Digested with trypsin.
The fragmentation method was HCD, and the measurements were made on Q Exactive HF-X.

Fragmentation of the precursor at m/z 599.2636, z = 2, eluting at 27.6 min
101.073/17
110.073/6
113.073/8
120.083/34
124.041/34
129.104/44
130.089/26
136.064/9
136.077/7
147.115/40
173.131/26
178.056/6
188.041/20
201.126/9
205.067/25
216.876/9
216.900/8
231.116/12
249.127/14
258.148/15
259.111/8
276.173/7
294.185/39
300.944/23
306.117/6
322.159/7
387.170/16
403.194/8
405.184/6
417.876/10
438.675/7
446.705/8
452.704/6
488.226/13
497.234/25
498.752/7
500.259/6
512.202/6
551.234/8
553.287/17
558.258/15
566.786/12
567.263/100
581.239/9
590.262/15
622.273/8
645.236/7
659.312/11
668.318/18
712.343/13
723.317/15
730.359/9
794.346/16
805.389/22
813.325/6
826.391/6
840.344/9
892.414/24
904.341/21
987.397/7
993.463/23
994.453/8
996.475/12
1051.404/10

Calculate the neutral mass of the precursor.
It is 1196.513 Da, since (m/z − 1.00728) × 2 gives that value.

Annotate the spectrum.
110.07: Imm-H, 120.08: Imm-F, 129.10: y1-H2O, 130.09: y1-NH3, 147.12: y1, 205.07: b2, 276.17: y2-H2O, 294.19: y2, 306.12: b3, 403.19: y6^2, 446.71: y7^2, 488.23: y8-H2O^2, 497.23: y8^2, 512.20: b5-H2O, 553.29: y4, 567.26: p-CH4SO^2, 581.24: b6-CH4SO, 590.26: p-H2O^2, 645.24: b6, 668.32: y5, 805.39: y6, 840.34: b8-CH4SO, 892.41: y7, 904.34: b8, 993.46: y8, 1051.40: b9

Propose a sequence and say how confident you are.
GM(ox)TSHDC(cam)VFK
Certainty: 0.99
Likely also present: EFQATADNM(ox)R, 2+, precursor 599.77. Ions: 322.16: y2, 405.18: b3, 551.23: y4, 622.27: y5, 723.32: y6